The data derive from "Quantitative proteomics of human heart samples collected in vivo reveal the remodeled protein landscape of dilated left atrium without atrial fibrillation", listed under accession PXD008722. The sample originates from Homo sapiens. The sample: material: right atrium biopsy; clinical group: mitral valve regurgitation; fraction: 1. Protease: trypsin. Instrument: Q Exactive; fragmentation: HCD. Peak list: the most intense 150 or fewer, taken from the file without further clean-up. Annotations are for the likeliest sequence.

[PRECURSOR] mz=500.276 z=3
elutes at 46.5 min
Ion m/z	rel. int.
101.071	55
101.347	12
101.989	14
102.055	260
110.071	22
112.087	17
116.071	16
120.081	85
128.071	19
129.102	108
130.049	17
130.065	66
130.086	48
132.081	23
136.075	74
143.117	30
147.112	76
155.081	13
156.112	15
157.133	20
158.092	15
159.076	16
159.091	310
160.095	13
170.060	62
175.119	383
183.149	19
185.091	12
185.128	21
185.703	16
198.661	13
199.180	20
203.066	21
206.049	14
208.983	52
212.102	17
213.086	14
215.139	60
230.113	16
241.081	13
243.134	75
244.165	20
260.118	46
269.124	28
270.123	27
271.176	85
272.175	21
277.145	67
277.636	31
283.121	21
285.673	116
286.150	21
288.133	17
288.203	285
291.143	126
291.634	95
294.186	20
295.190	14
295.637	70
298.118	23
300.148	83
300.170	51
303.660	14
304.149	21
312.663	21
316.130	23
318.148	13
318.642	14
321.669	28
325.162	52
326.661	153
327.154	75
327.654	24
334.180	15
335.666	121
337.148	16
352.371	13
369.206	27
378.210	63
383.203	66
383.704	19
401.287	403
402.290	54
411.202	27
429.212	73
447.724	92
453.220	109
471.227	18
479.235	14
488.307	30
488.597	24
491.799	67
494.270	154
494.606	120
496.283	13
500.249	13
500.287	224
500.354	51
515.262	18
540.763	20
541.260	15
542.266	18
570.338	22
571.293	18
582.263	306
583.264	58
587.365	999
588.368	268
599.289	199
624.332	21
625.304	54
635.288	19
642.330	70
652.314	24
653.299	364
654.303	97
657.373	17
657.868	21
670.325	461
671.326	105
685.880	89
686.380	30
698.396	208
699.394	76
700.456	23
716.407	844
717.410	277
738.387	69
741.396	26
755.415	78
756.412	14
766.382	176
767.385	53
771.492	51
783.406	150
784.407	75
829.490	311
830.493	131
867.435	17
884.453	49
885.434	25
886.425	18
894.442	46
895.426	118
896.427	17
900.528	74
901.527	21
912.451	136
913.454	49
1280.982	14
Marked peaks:
101.071 a(1)
102.055 imm(E)
112.087 imm(R-NH3)
157.133 internal-AL-CO
158.092 a(2)
159.091 imm(W)
160.095 imm(W) isotope
175.119 y(1)
185.128 internal-AL
215.139 internal-LE-CO
243.134 internal-LE
271.176 y(2)-NH3
272.175 internal-WL-CO
285.673 y(4)-NH3^2+
288.133 internal-EW-CO
288.203 y(2)
291.143 b(5)-H2O^2+
291.634 b(5)-NH3^2+
294.186 y(4)^2+
298.118 internal-EW-H2O
300.148 b(5)^2+
300.170 internal-WL
316.130 internal-EW
325.162 b(3)-NH3
326.661 b(6)-H2O^2+
327.154 b(6)-NH3^2+
327.654 b(6)-NH3^2+ isotope
335.666 b(6)^2+
383.203 b(7)-H2O^2+
383.704 b(7)-H2O^2+ isotope
401.287 y(3)
402.290 y(3) isotope
411.202 internal-LEW-H2O
429.212 internal-LEW
447.724 b(8)-H2O^2+
453.220 b(4)-NH3
471.227 internal-GRQE
494.270 prec-H2O^3+
494.606 prec-H2O^3+ isotope
500.249 internal-ALEW
540.763 b(9)-H2O^2+
541.260 b(9)-H2O^2+ isotope
570.338 y(4)-NH3
571.293 a(5)
582.263 b(5)-NH3
583.264 b(5)-NH3 isotope
587.365 y(4)
588.368 y(4) isotope
599.289 b(5)
642.330 a(6)
652.314 b(6)-H2O
653.299 b(6)-NH3
654.303 b(6)-NH3 isotope
657.373 y(10)^2+
670.325 b(6)
671.326 b(6) isotope
685.880 y(11)^2+
686.380 y(11)^2+ isotope
698.396 y(5)-H2O
699.394 y(5)-H2O isotope
716.407 y(5)
717.410 y(5) isotope
755.415 a(7)
756.412 a(7) isotope
766.382 b(7)-NH3
767.385 b(7)-NH3 isotope
783.406 b(7)
784.407 b(7) isotope
829.490 y(6)
830.493 y(6) isotope
884.453 a(8)
894.442 b(8)-H2O
895.426 b(8)-NH3
896.427 b(8)-NH3 isotope
900.528 y(7)
901.527 y(7) isotope
912.451 b(8)
913.454 b(8) isotope
Matches: {"QGRQEALEWLIR": "99%"}
Bond coverage: 9 of 11
Taxon: Homo sapiens